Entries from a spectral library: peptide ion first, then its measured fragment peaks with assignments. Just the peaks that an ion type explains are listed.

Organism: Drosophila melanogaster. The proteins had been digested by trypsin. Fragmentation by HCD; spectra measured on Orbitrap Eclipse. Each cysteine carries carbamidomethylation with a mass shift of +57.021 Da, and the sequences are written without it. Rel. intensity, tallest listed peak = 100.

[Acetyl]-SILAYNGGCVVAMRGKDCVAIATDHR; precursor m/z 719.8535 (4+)
171.113; 18 <int(VA)>
175.119; 12 <y1>
225.123; 47 <b2-H2O>
243.134; 42 <b2>
278.113; 9 <int(YN)>
312.178; 100 <y2>
356.218; 68 <b3>
427.254; 20 <b4>
599.289; 18 <y5>
712.373; 15 <y6>
725.016; 10 <y20+++>
763.031; 10 <y21+++>
763.366; 19 <y21+++ isotope>
783.408; 33 <y7>
817.384; 18 <y22+++>
841.066; 20 <y23+++>
850.918; 12 <y15++>
851.420; 19 <y15++ isotope>
900.455; 29 <y16++>
949.986; 12 <y17++>
1058.505; 11 <y19++>
1087.022; 18 <y20++>
1087.521; 27 <y20++ isotope>
1144.043; 19 <y21++>
How sure: high, 99%

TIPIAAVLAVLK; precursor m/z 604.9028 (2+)
129.102; 46 <y1-H2O>
130.086; 13 <y1-NH3>
147.113; 20 <y1>
187.144; 70 <a2>
215.139; 23 <b2>
282.181; 17 <int(PIA)>
497.836; 65 <y10++>
543.386; 11 <y5>
642.454; 16 <y6>
713.491; 22 <y7>
784.528; 100 <y8>
897.611; 16 <y9>
994.663; 60 <y10>
How sure: high, 99%